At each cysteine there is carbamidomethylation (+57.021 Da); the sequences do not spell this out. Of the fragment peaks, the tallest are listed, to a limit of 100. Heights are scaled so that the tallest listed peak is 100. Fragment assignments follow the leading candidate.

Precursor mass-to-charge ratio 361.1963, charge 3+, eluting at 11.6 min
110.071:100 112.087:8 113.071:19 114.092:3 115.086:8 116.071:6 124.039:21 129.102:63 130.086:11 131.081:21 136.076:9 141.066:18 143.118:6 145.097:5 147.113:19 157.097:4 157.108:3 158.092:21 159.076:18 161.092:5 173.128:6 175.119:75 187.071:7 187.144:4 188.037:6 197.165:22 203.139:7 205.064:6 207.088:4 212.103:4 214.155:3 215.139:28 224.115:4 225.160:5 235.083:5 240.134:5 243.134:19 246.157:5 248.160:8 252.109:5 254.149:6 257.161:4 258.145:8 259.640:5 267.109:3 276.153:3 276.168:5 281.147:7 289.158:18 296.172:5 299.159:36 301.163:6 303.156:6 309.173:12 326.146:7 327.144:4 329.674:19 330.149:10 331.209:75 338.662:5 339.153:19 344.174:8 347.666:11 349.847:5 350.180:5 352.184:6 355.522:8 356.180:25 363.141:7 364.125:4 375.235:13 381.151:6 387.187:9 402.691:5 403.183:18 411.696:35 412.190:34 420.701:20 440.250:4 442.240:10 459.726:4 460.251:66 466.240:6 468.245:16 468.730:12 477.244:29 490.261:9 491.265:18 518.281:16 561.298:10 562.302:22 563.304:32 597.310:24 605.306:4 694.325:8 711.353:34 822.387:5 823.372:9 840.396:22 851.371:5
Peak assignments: 110.07 imm. H; 112.09 imm. R-NH3; 129.10 int GV-CO; 157.10 int GV; 157.11 y(1)-H2O; 158.09 y(1)-NH3; 159.08 int EG-CO; 175.12 y(1); 187.07 int EG; 215.14 int IE-CO; 224.12 int NH-CO; 225.16 b(2)-NH3; 243.13 int IE; 252.11 int NH; 257.16 y(2)-NH3; 267.11 int HE; 299.16 y(5)++; 303.16 b(5)-NH3++; 331.21 y(3); 347.67 y(6)-NH3++; 355.52 prec-NH3+++; 356.18 y(6)++; 363.14 int ENH-H2O; 381.15 int ENH; 411.70 y(7)-H2O++; 412.19 y(7)-NH3++; 420.70 y(7)++; 442.24 y(4)-H2O; 460.25 y(4); 468.25 b(4)-NH3; 468.73 y(8)-NH3++; 477.24 y(8)++; 597.31 y(5); 605.31 b(5)-NH3; 694.33 y(6)-NH3; 711.35 y(6); 822.39 y(7)-H2O; 823.37 y(7)-NH3; 840.40 y(7)
Putative peptide: KIENHEGVR
Posterior probability: 99%
Next best: nothing close
PTMs: none
Molecular formula: C45H76N16O15
Calculated monoisotopic mass: 1080.5676 Da
Explained intensity: 60%
Backbone bonds with an ion: 7 of 8
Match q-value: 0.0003
Measured neutral mass: 1080.567 Da
Peptide ends: one end was not made by the enzyme
Stretches of unproven order: G7-V8

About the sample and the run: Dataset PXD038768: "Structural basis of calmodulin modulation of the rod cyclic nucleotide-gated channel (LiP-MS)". The sample was sourced from Bos taurus. Conditions of this sample: material: rod outer segment membranes. Peptides were generated by digestion with trypsin. Instrument and fragmentation method: Orbitrap Exploris 480, HCD.